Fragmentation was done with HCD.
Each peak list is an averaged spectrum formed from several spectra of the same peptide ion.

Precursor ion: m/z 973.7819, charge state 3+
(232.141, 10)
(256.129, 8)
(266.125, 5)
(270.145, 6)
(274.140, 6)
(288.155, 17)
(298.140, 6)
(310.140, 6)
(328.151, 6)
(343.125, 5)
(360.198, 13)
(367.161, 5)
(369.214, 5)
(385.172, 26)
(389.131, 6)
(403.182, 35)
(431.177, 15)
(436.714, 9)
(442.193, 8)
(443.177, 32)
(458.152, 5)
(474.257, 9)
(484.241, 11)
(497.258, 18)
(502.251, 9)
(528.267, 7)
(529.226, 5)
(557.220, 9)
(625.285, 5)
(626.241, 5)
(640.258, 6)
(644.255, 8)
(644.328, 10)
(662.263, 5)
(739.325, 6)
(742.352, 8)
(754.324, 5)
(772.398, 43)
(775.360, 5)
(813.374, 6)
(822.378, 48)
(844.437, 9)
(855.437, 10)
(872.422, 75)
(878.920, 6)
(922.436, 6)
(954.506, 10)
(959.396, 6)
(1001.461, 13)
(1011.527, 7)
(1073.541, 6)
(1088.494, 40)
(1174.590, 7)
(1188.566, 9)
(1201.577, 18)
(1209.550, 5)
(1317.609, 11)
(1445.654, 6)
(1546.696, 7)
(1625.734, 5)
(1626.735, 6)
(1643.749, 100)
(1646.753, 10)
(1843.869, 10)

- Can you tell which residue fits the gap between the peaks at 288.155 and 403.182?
  The spacing comes out at 115.027. That corresponds to aspartate (D), residue mass 115.027.

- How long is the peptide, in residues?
  It has 27 residues.

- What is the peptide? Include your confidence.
  SVTDVDSGESVSIPTEDISEPMFHQGR
ID confidence: high

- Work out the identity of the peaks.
  232.141,y2
256.129,SVS-H2O internal
266.125,HQ internal
270.145,b3-H2O
274.140,SVS internal
288.155,b3
310.140,PTE-H2O internal
328.151,PTE internal
360.198,y3
385.172,b4-H2O
389.131,DSGE internal
403.182,b4
431.177,TDVD internal
436.714,y7^2
443.177,PTED internal
474.257,a5
484.241,b5-H2O
497.258,y4
502.251,b5
644.328,y5
775.360,y6
813.374,y14-H2O^2
822.378,y14^2
872.422,y7
878.920,y15^2
922.436,y16^2
959.396,b10-H2O
1001.461,y8
1088.494,y9
1201.577,y10
1209.550,y22^2
1445.654,y12
1546.696,y13
1625.734,y14-H2O
1626.735,y14-NH3
1643.749,y14
1843.869,y16

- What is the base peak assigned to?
  The signal at m/z 1643.749 is annotated y14: the last 14 residues (PTEDISEPMFHQGR), charge 1+.